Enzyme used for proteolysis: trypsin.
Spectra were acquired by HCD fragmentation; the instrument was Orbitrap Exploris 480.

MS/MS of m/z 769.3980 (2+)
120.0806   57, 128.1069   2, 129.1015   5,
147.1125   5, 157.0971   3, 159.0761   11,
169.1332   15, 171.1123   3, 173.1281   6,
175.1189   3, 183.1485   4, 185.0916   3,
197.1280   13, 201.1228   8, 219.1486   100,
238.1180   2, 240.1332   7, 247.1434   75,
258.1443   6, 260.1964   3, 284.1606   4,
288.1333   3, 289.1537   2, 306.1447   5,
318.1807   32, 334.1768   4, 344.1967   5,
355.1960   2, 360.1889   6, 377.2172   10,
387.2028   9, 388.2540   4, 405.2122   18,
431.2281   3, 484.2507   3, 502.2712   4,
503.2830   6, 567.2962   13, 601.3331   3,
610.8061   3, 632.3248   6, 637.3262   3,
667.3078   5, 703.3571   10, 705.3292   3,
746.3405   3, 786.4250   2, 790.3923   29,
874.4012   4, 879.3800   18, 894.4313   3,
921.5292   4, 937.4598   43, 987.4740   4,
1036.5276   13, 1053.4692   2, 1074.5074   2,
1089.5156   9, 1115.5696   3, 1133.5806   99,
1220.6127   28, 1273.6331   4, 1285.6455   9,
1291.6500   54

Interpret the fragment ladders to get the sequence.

The precursor ion (m/z 769.3980, charge 2+) has a neutral mass of 1536.781 Da.

y series, read from the C-terminus, beginning at water plus a proton (19.018):
y1 147.1125: +128.0947 = K
y2 260.1964: +113.0839 = L/I
y3 388.2540: +128.0576 = Q
y4 503.2830: +115.0290 = D
y5 632.3248: +129.0418 = E
y6 703.3571: +71.0323 = A
y7 790.3923: +87.0352 = S
y8 937.4598: +147.0675 = F
y9 1036.5276: +99.0678 = V
y10 1133.5806: +97.0530 = P
y11 1220.6127: +87.0321 = S
y12 1291.6500: +71.0373 = A
Going from the last y ion to the whole peptide (MH+): 246.14 = a gap, perhaps F + V

b series | from N-terminus | start H+ (1.007):
b2 247.1434: +246.1361 = a gap, perhaps F + V
b3 318.1807: +71.0373 = A
b4 405.2122: +87.0315 = S
b6 601.3331: +196.1209 = a gap, perhaps P + V

These singly charged ions give only part of the sequence: (246.1361 Da)ASPVFSAEDQLK. L stands for leucine or isoleucine, which have the same mass.

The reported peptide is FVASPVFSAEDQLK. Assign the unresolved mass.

246.1361: FV, 246.137 by calculation
The whole peptide comes to 1536.782 Da, against 1536.781 measured.

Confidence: 99%
Peak assignments:
| m/z | ion |
|---|---|
| 120.08 | F immonium |
| 129.10 | y1-H2O |
| 147.11 | y1 |
| 157.10 | int(SP-CO) |
| 159.08 | int(AS) |
| 169.13 | int(PV-CO) |
| 171.11 | int(VA) |
| 185.09 | int(SP) |
| 197.13 | int(PV) |
| 219.15 | a2 |
| 247.14 | b2 |
| 260.20 | y2 |
| 284.16 | int(SPV) |
| 288.13 | int(FSA-H2O) |
| 306.14 | int(FSA) |
| 318.18 | b3 |
| 334.18 | int(VFS) |
| 344.20 | int(PVF) |
| 355.20 | int(VASP) |
| 377.22 | a4 |
| 387.20 | b4-H2O |
| 388.25 | y3 |
| 405.21 | b4 |
| 431.23 | int(SPVF) |
| 484.25 | b5-H2O |
| 503.28 | y4 |
| 567.30 | y10 2+ |
| 601.33 | b6 |
| 610.81 | y11 2+ |
| 632.32 | y5 |
| 637.33 | y12-H2O 2+ |
| 703.36 | y6 |
| 790.39 | y7 |
| 937.46 | y8 |
| 1036.53 | y9 |
| 1115.57 | y10-H2O |
| 1133.58 | y10 |
| 1220.61 | y11 |
| 1273.63 | y12-H2O |
| 1291.65 | y12 |
Another precursor seems to contribute: VTGFLGSDNKPVPIPDYEAER (3+, m/z 768.72): y1 175.12, b2 201.12, b3 258.14, y5 667.31, y7 879.38, y9 1089.52, y11 1285.65